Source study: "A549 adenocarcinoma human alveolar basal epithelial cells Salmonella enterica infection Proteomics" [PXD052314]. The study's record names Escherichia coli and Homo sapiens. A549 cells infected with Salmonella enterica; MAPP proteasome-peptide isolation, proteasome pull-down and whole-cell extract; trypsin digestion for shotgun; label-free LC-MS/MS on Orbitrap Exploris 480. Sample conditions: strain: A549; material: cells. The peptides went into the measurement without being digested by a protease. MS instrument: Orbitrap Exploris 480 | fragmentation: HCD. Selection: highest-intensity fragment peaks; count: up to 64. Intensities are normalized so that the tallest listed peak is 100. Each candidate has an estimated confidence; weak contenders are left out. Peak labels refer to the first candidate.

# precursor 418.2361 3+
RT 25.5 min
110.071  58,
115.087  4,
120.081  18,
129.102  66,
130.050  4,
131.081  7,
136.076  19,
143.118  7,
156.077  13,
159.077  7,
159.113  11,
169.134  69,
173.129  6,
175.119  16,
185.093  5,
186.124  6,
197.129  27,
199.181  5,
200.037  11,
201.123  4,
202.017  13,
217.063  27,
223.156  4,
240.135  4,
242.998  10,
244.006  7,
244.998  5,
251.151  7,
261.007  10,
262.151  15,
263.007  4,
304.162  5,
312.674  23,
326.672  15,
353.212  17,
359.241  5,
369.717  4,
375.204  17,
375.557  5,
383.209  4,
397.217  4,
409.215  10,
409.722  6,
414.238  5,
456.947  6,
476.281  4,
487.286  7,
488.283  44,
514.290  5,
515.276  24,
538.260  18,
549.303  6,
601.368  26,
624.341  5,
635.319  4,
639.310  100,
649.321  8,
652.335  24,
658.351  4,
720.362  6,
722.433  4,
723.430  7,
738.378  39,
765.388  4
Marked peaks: 304.162 y2, 488.283 y4, 601.368 y5, 369.717 y6 2+, 515.276 b4, 652.335 b5, 326.672 b5 2+, 130.050 y1-H2O, 120.081 b2-NH3 2+, 624.341 a5, 110.071 immonium H
Proposed peptide: VRMQHLIARE - confident, 99%
Modifications: none
Elemental formula: C53H93N19O14S
Calculated monoisotopic mass: 1251.6870 Da
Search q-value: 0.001
Order not fixed by the main ion series: V1-Q4, I7-A8, R9-E10